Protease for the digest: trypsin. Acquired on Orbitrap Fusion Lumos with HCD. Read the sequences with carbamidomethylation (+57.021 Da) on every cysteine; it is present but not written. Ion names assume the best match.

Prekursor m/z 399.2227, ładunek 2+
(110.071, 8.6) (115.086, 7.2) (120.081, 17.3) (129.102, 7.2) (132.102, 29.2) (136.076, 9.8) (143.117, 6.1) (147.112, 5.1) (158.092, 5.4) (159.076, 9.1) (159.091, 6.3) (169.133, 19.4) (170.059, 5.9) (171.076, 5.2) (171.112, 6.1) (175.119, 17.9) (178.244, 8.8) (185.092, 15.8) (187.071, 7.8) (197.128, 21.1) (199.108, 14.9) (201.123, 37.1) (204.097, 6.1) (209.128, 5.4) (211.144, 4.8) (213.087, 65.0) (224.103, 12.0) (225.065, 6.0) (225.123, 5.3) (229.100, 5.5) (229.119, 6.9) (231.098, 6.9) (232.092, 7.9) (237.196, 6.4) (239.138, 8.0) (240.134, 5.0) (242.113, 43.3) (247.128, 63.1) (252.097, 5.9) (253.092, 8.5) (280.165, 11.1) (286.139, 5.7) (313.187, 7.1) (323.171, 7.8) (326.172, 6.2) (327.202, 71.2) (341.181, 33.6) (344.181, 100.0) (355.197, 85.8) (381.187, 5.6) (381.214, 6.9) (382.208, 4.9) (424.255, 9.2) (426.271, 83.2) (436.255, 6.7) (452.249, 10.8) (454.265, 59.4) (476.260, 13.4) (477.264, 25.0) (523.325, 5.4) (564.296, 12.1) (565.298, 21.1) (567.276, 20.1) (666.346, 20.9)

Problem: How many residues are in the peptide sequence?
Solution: 8 residues in total.

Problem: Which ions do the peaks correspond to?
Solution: y1 132.102 | a2 169.133 | b2 197.128 | PSG-H2O internal 224.103 | y2-H2O 229.119 | PSG internal 242.113 | y2 247.128 | a4 313.187 | b4-H2O 323.171 | y3-H2O 326.172 | b4 341.181 | y3 344.181 | PSGL internal 355.197 | a5 426.271 | b5-H2O 436.255 | PSGLP internal 452.249 | b5 454.265 | PSGLPD internal 567.276 | b7 666.346

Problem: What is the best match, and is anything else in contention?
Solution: VPSGLPDL, highly likely, 95%

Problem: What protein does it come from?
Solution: Biglycan (BGN, P21810), residues 292 to 299.

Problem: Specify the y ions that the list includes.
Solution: y1, y2 and y3.

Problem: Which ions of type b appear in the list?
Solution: b2, b4, b5 and b7.

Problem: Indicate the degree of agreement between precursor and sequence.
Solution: The m/z calculates to 399.2238, so the error is -2.8 ppm.